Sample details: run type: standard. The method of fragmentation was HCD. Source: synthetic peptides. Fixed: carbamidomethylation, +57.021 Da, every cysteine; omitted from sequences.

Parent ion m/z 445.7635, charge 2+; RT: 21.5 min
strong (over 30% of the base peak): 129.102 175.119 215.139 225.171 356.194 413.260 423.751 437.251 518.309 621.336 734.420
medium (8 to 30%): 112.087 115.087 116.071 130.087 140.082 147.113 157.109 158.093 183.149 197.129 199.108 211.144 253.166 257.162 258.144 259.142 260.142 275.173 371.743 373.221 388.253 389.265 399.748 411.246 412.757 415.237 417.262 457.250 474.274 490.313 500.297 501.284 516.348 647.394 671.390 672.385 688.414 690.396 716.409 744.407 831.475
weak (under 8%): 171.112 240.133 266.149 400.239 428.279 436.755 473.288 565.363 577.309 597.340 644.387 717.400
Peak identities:
m/z 175.119: y1 +R
m/z 373.221: y3 +PT
m/z 621.336: y5 +FT
m/z 734.420: y6 +L
m/z 417.262: b3 +RLF
m/z 518.309: b4 +T
m/z 716.409: b6 +PT
m/z 157.109: y1-18
m/z 158.093: y1-17
m/z 259.142: y2-17
m/z 356.194: y3-17
m/z 717.400: y6-17
m/z 253.166: b2-17
m/z 400.239: b3-17
m/z 500.297: b4-18
m/z 501.284: b4-17
m/z 389.265: a3
m/z 490.313: a4
m/z 688.414: a6
m/z 436.755: p-18^2+
m/z 437.251: p-17^2+
m/z 171.112: int. TP-28
m/z 199.108: int. TP
m/z 112.087: imm R-17
Sequences that fit:
1. RLFTPTR, 99%
Formula: C40H67N13O10
Monoisotopic mass: 889.5134 Da
Bond coverage: 5 of 6